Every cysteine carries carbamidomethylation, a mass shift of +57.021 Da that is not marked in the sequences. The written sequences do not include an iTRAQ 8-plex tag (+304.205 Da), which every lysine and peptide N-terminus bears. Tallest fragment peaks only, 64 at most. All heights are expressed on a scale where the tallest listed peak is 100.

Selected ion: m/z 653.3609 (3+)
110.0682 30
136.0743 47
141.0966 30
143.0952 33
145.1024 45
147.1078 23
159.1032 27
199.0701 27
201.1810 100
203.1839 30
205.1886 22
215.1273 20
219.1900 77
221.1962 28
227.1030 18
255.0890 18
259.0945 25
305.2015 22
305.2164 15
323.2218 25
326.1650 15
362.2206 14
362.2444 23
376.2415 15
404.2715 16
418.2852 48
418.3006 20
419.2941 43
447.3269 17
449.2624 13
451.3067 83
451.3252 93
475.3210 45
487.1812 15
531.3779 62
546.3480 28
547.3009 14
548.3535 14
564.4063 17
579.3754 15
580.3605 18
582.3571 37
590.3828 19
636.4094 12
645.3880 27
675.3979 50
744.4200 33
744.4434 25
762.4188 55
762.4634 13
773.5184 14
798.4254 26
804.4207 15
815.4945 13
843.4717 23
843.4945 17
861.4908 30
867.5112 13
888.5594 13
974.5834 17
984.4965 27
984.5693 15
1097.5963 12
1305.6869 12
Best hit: GLAESVLGESEMK
ID confidence: secure
Modified residues: only the fixed ones | Chemical formula: C70[13C]14H144N20[15N]2O28S | Monoisotopic mass: 1957.0652 Da | Mass error: -2.2 ppm | Intensity explained: 27% | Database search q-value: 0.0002 | Residues whose order the peaks leave open: G1-L2, G8-E9, S10-E11
Peak assignments: y1 = 451.3252, y2 = 582.3571, y4 = 798.4254, y6 = 984.4965, y7 = 1097.5963, b2 = 475.3210, b3 = 546.3480, b4 = 675.3979, b5 = 762.4188, b6 = 861.4908, b7 = 974.5834, b5-H2O = 744.4200, b6-H2O = 843.4945, a2 = 447.3269

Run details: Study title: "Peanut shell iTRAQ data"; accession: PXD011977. Organism: Arachis hypogaea. Conditions of this sample: run type: fraction series; material: shell; extract: high-pH reversed-phase peptide fraction; itraq channels: mixed treatment conditions. Cleaved with trypsin. Data acquired on TripleTOF 5600.